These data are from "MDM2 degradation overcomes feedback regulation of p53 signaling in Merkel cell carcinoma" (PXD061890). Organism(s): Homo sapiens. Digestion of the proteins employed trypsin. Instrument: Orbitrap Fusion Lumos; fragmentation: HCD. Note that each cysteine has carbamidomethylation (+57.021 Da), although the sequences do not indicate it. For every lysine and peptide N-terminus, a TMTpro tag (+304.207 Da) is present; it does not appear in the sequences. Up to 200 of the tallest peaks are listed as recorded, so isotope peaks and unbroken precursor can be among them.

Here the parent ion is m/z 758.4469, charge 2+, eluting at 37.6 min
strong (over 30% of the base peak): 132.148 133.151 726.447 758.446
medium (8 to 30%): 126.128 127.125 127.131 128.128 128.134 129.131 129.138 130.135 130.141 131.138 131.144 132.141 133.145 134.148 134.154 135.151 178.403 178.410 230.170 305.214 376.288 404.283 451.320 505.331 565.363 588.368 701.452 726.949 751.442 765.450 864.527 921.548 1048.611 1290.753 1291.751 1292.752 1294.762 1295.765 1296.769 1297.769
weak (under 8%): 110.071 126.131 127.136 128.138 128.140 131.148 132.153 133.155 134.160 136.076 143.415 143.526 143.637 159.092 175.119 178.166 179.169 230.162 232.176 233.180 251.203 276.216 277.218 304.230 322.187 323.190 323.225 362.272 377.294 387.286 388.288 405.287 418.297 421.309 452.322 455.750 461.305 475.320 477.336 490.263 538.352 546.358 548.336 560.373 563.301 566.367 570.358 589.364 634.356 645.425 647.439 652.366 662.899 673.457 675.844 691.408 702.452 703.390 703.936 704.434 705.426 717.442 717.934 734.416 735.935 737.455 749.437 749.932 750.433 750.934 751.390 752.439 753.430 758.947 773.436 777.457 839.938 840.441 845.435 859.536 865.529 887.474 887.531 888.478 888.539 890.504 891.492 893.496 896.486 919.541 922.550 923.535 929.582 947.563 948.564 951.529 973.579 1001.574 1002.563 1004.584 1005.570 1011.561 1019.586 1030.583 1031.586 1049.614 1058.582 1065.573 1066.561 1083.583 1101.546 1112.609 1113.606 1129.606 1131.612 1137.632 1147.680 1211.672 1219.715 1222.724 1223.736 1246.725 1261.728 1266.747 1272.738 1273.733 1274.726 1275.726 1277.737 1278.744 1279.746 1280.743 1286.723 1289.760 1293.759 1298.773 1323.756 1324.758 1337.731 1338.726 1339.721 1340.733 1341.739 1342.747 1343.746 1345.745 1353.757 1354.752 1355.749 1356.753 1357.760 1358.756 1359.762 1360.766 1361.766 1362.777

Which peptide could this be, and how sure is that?
VTM(ox)LWNK
Match confidence: confident
Alternatives: none close

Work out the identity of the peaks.
451.32: y1
565.36: y2
751.44: y3
864.53: y4
1011.56: y5
1112.61: y6
404.28: b1
505.33: b2
652.37: b3
765.45: b4
951.53: b5
1065.57: b6
548.34: y2-NH3
734.42: y3-NH3
947.56: y5-CH4SO
1048.61: y6-CH4SO
588.37: b3-CH4SO
634.36: b3-H2O
701.45: b4-CH4SO
887.53: b5-CH4SO
1001.57: b6-CH4SO
376.29: a1
477.34: a2
737.46: a4
923.54: a5
726.45: precursor-CH4SO^2
749.44: precursor-H2O^2
749.93: precursor-NH3^2
758.45: precursor^2
159.09: W immonium
305.21: intact tag
126.13: tag reporter
126.13: tag reporter
127.13: tag reporter
127.13: tag reporter
127.14: tag reporter
128.13: tag reporter
128.13: tag reporter
128.14: tag reporter
128.14: tag reporter
129.13: tag reporter
129.14: tag reporter
130.14: tag reporter
130.14: tag reporter
131.14: tag reporter
131.14: tag reporter
131.15: tag reporter
132.14: tag reporter
132.15: tag reporter
132.15: tag reporter
133.15: tag reporter
133.15: tag reporter
133.16: tag reporter
134.15: tag reporter
134.15: tag reporter
134.16: tag reporter
135.15: tag reporter
377.29: a1 iso1
405.29: b1 iso1
452.32: y1 iso1
566.37: y2 iso1
702.45: b4-CH4SO iso1
726.95: precursor-CH4SO^2 iso1
750.43: precursor-NH3^2 iso1
752.44: y3 iso1
758.95: precursor^2 iso1
865.53: y4 iso1
888.54: b5-CH4SO iso1
948.56: y5-CH4SO iso1
1049.61: y6-CH4SO iso1
1113.61: y6 iso1